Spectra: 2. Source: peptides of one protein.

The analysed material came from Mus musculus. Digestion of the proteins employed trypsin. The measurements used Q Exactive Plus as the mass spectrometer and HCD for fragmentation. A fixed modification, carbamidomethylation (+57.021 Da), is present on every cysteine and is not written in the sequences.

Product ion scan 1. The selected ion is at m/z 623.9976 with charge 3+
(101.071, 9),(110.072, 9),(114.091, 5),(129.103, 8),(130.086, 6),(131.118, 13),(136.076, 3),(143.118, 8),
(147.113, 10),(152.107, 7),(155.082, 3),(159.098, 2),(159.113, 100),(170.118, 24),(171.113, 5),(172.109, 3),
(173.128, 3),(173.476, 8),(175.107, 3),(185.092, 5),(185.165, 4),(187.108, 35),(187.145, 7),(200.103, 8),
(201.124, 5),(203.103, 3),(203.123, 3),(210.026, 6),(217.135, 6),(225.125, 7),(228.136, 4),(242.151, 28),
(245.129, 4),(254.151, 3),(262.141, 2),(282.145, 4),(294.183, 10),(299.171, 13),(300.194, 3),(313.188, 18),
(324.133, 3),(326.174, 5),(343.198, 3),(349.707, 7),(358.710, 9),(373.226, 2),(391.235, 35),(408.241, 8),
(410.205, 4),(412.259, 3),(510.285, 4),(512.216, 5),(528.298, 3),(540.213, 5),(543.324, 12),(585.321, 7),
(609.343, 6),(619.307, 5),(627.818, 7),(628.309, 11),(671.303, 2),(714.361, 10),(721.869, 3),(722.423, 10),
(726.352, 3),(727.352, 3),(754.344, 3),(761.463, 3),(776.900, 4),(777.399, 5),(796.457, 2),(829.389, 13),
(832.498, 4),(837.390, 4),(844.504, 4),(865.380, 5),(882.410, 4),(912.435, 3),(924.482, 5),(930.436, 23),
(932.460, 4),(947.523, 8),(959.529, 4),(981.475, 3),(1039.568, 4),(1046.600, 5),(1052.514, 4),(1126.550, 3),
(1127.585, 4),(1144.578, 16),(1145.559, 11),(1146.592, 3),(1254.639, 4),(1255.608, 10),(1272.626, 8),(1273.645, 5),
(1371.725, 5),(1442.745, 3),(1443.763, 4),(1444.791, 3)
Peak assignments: 101.07: imm Q | 110.07: imm H | 129.10: y1-H2O | 130.09: y1-NH3 | 143.12: int. AV-CO | 147.11: y1 | 159.11: a2 | 171.11: int. AV | 172.11: int. QA-CO | 187.11: b2 | 200.10: int. QA | 217.14: int. PF-CO | 228.14: int. VQ | 242.15: int. LQ | 245.13: int. PF | 294.18: y2 | 299.17: int. QAV | 300.19: b3 | 313.19: int. LQA | 324.13: int. EGH | 343.20: int. QK[hydroxyisobutyryl] | 373.23: y3-H2O | 391.24: y3 | 412.26: int. VLQA | 510.29: y4-H2O | 528.30: y4 | 585.32: y5 | 627.82: y10-H2O^2 | 628.31: y10-NH3^2 | 714.36: y6 | 721.87: y12^2 | 776.90: y13-H2O^2 | 777.40: y13-NH3^2 | 829.39: y7 | 912.44: y8-H2O | 930.44: y8 | 1126.55: y9-H2O | 1144.58: y9 | 1255.61: y10-NH3 | 1272.63: y10 | 1442.75: y12
What it could be: {"SVLQAVQK[hydroxyisobutyryl]TDEGHPFK": "good, 90%"}

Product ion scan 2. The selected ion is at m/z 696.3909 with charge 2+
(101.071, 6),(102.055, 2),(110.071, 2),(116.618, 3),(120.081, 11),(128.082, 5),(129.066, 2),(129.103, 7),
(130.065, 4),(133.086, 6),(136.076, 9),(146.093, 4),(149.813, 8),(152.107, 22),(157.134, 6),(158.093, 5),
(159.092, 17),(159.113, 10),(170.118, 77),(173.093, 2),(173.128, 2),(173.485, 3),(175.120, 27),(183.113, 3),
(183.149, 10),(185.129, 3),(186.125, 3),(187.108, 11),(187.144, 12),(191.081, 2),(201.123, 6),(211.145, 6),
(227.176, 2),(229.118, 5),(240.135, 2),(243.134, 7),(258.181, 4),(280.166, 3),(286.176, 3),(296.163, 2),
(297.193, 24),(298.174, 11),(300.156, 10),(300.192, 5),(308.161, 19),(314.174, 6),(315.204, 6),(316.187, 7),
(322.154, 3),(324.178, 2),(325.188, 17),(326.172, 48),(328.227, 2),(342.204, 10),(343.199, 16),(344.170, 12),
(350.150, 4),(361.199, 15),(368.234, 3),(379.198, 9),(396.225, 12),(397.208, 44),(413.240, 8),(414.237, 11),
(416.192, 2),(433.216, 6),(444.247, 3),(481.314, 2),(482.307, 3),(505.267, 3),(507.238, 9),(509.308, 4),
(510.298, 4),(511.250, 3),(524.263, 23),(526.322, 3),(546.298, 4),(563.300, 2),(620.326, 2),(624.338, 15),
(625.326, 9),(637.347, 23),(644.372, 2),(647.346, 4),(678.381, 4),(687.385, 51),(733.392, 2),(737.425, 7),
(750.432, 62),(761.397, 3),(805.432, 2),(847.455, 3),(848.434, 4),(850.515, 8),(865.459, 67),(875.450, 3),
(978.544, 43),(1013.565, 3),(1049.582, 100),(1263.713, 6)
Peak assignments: 101.07: a1 | 136.08: imm Y | 157.13: int. AI-CO | 158.09: y1-NH3 | 159.09: imm W | 175.12: y1 | 185.13: int. AI | 201.12: int. ID-CO | 227.18: int. LL | 229.12: int. ID | 258.18: int. K[hydroxyisobutyryl]A-CO | 286.18: int. K[hydroxyisobutyryl]A | 300.16: int. AID | 315.20: a2 | 322.15: int. YW-CO | 325.19: b2-H2O | 326.17: b2-NH3 | 342.20: int. IDL | 343.20: b2 | 344.17: y2-NH3 | 350.15: int. YW | 361.20: y2 | 396.23: b3-H2O | 397.21: b3-NH3 | 413.24: int. AIDL | 414.24: b3 | 505.27: int. DLLY | 507.24: y3-NH3 | 509.31: b4-H2O | 510.30: b4-NH3 | 524.26: y3 | 620.33: y4-NH3 | 624.34: b5-H2O | 625.33: b5-NH3 | 637.35: y4 | 687.39: parent-H2O^2 | 737.43: b6-H2O | 750.43: y5 | 847.46: y6-H2O | 848.43: y6-NH3 | 865.46: y6 | 978.54: y7 | 1013.57: b8-H2O | 1049.58: y8 | 1263.71: y9
What it could be: {"QK[hydroxyisobutyryl]AIDLLYWR": "good, 90%"}

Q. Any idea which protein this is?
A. Reticulon-1 (Rtn1, Q8K0T0).

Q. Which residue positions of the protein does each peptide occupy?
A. QKAIDLLYWR (591-600), SVLQAVQKTDEGHPFK (647-662).

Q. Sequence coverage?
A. 26 of the 780 residues, or 3%.